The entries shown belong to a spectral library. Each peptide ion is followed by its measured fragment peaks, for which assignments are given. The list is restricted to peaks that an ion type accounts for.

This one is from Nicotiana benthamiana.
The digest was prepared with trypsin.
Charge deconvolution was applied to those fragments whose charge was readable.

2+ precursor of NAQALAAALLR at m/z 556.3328
1) 101.071=0.35 [imm Q]
2) 157.134=0.02 [internal-AL-CO]
3) 158.092=0.38 [a2]
4) 169.061=0.02 [b2-NH3]
5) 172.108=0.04 [internal-AQ-CO]
6) 175.119=0.13 [y1]
7) 185.129=0.03 [internal-AL]
8) 186.087=0.25 [b2]
9) 200.103=0.17 [internal-AQ]
10) 271.140=0.06 [internal-AQA]
11) 288.203=0.05 [y2]
12) 296.135=0.05 [b3-H2O]
13) 297.119=0.13 [b3-NH3]
14) 313.187=0.04 [internal-QAL]
15) 314.146=0.45 [b3]
16) 367.173=0.02 [b4-H2O]
17) 368.156=0.07 [b4-NH3]
18) 384.260=0.02 [y3-NH3]
19) 385.183=0.24 [b4]
20) 401.287=0.07 [y3]
21) 472.324=0.19 [y4]
22) 481.241=0.04 [b5-NH3]
23) 498.267=0.03 [b5]
24) 543.361=0.41 [y5]
25) 614.398=0.89 [y6]
26) 727.483=0.80 [y7]
27) 798.520=1.00 [y8]
28) 909.551=0.09 [y9-NH3]
29) 926.578=0.42 [y9]
Conf.: 99%

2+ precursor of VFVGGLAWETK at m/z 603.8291
1) 120.081=0.60 [imm F]
2) 129.102=0.09 [y1-H2O]
3) 130.086=0.03 [y1-NH3]
4) 147.113=0.08 [y1]
5) 157.097=0.02 [internal-VG]
6) 159.092=0.04 [imm W]
7) 214.119=0.03 [internal-VGG]
8) 219.149=1.00 [a2]
9) 228.134=0.02 [internal-GGL]
10) 247.144=0.64 [b2]
11) 248.160=0.06 [y2]
12) 299.171=0.04 [internal-GGLA]
13) 346.212=0.02 [b3]
14) 359.193=0.05 [y3-H2O]
15) 377.203=0.05 [y3]
16) 545.272=0.02 [y4-H2O]
17) 563.283=0.15 [y4]
18) 634.319=0.11 [y5]
19) 747.404=0.04 [y6]
20) 804.426=0.10 [y7]
21) 861.447=0.67 [y8]
22) 942.501=0.04 [y9-H2O]
23) 959.506=0.01 [b9]
24) 960.514=0.72 [y9]
25) 1107.584=0.07 [y10]
Conf.: 99%

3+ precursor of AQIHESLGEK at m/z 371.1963
1) 102.055=0.27 [imm E]
2) 110.072=0.73 [imm H]
3) 129.102=0.74 [y1-H2O]
4) 130.086=0.51 [y1-NH3]
5) 147.113=0.67 [y1]
6) 183.076=0.35 [b2-NH3]
7) 187.071=0.07 [internal-GE]
8) 200.103=0.30 [b2]
9) 223.155=0.08 [internal-IH-CO]
10) 251.150=0.28 [internal-IH]
11) 258.145=0.12 [y2-H2O]
12) 276.155=0.08 [y2]
13) 333.178=0.38 [y3]
14) 362.182=0.15 [internal-IHE-H2O]
15) 380.193=0.07 [internal-IHE]
16) 428.250=0.06 [y4-H2O]
17) 446.260=0.20 [y4]
18) 511.767=0.05 [y9-H2O++]
19) 533.293=0.44 [y5]
20) 644.325=0.20 [y6-H2O]
21) 662.336=0.73 [y6]
22) 799.394=1.00 [y7]
23) 912.479=0.14 [y8]
24) 1023.511=0.35 [y9-NH3]
Conf.: 99%

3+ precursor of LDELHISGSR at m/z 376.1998
1) 110.072=0.59 [imm H]
2) 112.087=0.02 [imm R-NH3]
3) 158.093=0.04 [y1-NH3]
4) 175.119=0.10 [y1]
5) 201.123=0.13 [a2]
6) 217.082=0.13 [internal-DE-CO]
7) 223.155=0.12 [internal-LH-CO]
8) 229.118=0.08 [b2]
9) 245.077=0.29 [internal-DE]
10) 251.150=0.26 [internal-LH]
11) 319.172=0.09 [y3]
12) 358.161=0.02 [b3]
13) 362.182=0.11 [internal-ELH-H2O]
14) 380.193=0.08 [internal-ELH]
15) 388.193=0.02 [y4-H2O]
16) 389.177=0.03 [y4-NH3]
17) 406.204=1.00 [y4]
18) 495.220=0.24 [internal-DELH]
19) 501.278=0.04 [y5-H2O]
20) 519.289=0.99 [y5]
21) 580.309=0.04 [a5]
22) 608.304=0.09 [b5]
23) 656.347=0.95 [y6]
24) 769.431=0.23 [y7]
25) 880.464=0.06 [y8-H2O]
26) 1013.501=0.31 [y9]
Conf.: 99%